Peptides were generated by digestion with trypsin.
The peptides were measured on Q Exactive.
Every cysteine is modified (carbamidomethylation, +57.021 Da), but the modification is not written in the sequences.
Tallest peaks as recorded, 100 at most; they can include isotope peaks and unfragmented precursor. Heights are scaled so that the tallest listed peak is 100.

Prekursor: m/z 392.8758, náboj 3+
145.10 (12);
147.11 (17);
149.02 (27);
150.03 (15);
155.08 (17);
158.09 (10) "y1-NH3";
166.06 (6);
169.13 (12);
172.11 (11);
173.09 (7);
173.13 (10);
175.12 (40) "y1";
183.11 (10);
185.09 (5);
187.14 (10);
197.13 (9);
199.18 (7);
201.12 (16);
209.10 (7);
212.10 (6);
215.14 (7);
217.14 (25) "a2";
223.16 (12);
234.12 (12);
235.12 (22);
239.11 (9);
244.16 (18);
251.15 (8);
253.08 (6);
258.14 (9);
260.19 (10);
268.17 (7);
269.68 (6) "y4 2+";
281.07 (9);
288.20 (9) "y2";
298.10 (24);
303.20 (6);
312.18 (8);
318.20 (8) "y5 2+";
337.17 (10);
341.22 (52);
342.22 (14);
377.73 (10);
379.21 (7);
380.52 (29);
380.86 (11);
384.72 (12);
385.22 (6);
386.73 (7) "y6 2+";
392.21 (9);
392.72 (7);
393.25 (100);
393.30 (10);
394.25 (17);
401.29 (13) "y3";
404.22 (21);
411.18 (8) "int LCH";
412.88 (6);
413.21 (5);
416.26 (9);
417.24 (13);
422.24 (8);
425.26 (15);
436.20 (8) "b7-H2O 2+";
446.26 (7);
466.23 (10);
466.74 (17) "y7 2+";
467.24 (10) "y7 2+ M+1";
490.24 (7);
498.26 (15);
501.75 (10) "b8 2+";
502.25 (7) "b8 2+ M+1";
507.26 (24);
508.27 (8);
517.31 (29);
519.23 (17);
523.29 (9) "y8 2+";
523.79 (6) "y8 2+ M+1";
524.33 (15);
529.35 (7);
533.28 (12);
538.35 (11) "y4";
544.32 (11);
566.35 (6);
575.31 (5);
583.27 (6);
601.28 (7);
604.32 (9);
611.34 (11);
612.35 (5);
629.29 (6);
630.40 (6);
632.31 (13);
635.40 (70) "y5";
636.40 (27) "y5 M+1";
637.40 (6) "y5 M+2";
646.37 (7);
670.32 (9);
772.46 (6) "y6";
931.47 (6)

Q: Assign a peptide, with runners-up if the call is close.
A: MLCHPHIIR
How sure: 99%

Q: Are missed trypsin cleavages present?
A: None.